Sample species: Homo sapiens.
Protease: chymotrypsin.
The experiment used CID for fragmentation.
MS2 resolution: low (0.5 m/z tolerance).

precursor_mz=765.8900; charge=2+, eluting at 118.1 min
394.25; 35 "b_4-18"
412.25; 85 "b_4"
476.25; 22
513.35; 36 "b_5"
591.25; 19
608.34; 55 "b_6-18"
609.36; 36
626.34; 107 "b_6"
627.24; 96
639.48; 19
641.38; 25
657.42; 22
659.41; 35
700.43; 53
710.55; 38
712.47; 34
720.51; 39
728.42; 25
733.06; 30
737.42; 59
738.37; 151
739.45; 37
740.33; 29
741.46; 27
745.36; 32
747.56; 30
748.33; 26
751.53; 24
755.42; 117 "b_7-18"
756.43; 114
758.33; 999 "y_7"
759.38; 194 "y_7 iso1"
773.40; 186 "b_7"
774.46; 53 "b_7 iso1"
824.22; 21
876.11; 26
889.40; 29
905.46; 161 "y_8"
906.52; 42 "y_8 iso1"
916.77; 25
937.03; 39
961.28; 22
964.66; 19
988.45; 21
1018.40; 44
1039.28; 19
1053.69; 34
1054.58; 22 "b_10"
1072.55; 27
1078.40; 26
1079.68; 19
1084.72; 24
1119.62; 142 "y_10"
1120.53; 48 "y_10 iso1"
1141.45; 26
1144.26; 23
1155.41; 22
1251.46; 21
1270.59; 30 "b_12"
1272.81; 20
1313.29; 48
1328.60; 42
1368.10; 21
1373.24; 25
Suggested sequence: NPTVTLFPPSSEEL (0.99)
Formula: C69H107N15O24 | Theoretical neutral mass: 1529.7613 Da | Explained intensity: 58% | Termini: one end was not made by the enzyme